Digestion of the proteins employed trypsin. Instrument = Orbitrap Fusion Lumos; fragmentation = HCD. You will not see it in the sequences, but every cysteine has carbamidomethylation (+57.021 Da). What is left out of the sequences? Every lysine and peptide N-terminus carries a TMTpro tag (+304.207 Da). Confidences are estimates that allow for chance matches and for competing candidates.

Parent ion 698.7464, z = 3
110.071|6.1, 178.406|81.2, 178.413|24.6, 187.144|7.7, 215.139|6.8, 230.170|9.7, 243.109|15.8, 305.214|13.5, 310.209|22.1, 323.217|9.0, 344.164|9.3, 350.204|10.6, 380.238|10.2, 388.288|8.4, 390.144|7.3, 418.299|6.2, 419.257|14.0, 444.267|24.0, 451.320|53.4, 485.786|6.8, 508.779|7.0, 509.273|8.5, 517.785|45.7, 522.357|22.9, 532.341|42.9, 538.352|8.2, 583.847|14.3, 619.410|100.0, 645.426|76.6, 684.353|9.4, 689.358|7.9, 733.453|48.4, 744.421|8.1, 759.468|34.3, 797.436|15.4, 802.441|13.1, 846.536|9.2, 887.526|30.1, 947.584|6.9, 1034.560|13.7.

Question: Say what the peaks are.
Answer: 187.144 int LT-CO; 215.139 int LT; 243.109 int NQ; 305.214 tag ion; 310.209 y3++; 390.144 int NQM[Oxidation]; 419.257 b1; 451.320 y1; 522.357 y2; 532.341 b2; 619.410 y3; 645.426 b3; 733.453 y4; 759.468 b4; 846.536 y5; 887.526 b5; 947.584 y6; 1034.560 b6

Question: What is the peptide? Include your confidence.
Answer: NLINQM[Oxidation]LTINPAK
Estimated probability: 99%

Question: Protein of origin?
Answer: Calcium/calmodulin-dependent protein kinase type II subunit beta (CAMK2B, Q13554), residues 247 to 259; number of other genes with the same peptide: 1.

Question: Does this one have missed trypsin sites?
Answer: None were missed.

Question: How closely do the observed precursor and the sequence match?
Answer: With a calculated m/z of 698.7461, the error comes to +0.5 ppm.